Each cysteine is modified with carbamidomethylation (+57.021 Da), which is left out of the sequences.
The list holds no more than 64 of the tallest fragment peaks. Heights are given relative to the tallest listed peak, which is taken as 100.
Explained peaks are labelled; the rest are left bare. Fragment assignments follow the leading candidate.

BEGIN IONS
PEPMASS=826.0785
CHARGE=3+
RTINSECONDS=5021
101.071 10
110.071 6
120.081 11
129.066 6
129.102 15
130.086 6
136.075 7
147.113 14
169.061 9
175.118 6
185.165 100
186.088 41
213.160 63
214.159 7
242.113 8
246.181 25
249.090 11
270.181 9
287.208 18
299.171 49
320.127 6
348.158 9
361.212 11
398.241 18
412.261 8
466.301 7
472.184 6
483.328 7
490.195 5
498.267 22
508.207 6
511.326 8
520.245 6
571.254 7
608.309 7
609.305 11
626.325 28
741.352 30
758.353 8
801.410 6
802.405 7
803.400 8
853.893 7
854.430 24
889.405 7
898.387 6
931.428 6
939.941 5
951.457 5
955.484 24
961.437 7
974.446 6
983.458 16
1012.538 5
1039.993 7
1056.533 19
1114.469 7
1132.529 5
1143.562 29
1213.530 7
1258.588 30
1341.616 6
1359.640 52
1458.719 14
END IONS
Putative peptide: no confident match

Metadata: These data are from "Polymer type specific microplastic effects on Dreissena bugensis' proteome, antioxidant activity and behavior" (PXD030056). Taxonomy: Dreissena rostriformis bugensis. Conditions of this sample: material: digestive gland. The digesting enzyme was trypsin. Measurements were performed with Q Exactive HF-X as the instrument.